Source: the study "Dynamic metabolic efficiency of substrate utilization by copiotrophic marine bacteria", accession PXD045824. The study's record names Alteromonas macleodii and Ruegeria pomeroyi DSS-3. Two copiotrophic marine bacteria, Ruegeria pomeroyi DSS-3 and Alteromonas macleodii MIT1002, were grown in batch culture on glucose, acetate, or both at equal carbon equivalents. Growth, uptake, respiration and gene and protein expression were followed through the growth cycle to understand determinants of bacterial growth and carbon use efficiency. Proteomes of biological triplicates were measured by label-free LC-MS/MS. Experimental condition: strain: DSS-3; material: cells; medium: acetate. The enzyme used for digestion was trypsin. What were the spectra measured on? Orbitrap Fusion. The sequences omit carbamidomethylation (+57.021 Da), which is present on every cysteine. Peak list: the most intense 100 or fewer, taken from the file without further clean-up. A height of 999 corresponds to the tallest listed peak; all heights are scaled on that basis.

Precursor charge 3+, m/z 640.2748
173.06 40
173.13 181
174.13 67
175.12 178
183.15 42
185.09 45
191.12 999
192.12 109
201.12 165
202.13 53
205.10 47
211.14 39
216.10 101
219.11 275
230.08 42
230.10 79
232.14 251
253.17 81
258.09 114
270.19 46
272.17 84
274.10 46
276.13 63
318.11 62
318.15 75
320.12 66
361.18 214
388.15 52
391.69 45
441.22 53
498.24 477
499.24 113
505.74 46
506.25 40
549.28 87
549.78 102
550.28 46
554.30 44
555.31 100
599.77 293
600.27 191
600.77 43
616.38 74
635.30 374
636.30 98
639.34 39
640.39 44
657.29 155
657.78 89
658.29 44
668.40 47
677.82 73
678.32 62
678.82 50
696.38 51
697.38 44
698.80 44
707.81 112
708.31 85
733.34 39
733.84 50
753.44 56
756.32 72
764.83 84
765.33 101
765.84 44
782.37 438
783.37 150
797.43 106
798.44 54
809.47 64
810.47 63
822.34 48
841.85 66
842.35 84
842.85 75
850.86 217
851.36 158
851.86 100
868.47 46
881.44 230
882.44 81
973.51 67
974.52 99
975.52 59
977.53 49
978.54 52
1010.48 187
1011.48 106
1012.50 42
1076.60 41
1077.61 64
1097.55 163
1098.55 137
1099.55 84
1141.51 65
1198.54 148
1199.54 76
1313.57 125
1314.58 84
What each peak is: y1 = 175.12, y2 = 232.14, y3 = 361.18, y4 = 498.24, y5 = 635.30, y5++ = 318.15, y6 = 782.37, y6++ = 391.69, y7 = 881.44, y7++ = 441.22, y8 = 1010.48, y8++ = 505.74, y9 = 1141.51, y10 = 1198.54, y10++ = 599.77, y11 = 1313.57, y11++ = 657.29, y12++ = 707.81, y13++ = 764.83, y14++ = 822.34, y15++ = 850.86, b2 = 219.11, b3 = 276.13, y6-NH3 = 765.33, y12-H2O++ = 698.80, y13-NH3++ = 756.32, y15-H2O++ = 841.85, y15-NH3++ = 842.35, a2 = 191.12, int. GD = 173.06, int. FG = 205.10, int. NT = 216.10, int. DN = 230.08, int. TDG = 274.10, int. GME = 318.11, int. FGD = 320.12, int. GDNT = 388.15, a2 M+1 = 192.12, y4 M+1 = 499.24, y10++ M+1 = 600.27, y10++ M+2 = 600.77, y5 M+1 = 636.30, y11++ M+1 = 657.78, y12++ M+1 = 708.31, y6 M+1 = 783.37, y15-NH3++ M+1 = 842.85, y15++ M+1 = 851.36, y15++ M+2 = 851.86, y7 M+1 = 882.44, y8 M+1 = 1011.48, y10 M+1 = 1199.54, y11 M+1 = 1314.58
Candidate: AFGDNTDGMEVFHHEGR (prob. 0.99)
Formula: C81H115N25O28S; Calculated monoisotopic mass: 1917.8064 Da; Explained intensity: 69%; Backbone bonds with an ion: 15 of 16; Stretches of unproven order: A1-F2